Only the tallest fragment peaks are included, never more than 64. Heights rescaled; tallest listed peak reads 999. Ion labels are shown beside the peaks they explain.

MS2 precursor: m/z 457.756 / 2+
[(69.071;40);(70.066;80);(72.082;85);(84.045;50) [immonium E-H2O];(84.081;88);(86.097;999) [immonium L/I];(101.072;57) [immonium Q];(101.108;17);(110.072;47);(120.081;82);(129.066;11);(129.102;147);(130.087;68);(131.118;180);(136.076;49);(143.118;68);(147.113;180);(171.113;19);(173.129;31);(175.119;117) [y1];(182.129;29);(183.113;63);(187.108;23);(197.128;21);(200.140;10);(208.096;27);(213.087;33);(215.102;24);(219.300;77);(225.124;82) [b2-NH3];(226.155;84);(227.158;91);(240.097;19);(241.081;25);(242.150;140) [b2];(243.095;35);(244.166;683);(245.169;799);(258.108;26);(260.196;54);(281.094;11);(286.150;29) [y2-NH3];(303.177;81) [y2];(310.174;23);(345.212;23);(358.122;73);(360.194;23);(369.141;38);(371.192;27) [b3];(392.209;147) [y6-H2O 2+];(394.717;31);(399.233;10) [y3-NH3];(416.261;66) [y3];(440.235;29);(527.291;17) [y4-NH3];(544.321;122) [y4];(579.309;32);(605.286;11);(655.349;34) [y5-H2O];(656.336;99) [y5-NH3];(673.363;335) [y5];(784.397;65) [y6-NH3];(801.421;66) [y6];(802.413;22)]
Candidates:
- IQEQLQR (0.99)
Share of listed intensity explained: 41%; From protein: SD12752p (CG3950, Q3KN62); Precursor neutral mass: 913.497 Da; Residues the ladder does not order: none

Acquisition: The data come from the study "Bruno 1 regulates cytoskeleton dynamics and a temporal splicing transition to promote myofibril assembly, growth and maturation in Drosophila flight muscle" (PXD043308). The sample was prepared from Drosophila melanogaster. Sample details: material: flight muscle. Protease for the digest: trypsin. Spectra from Q Exactive HF, fragmentation method HCD.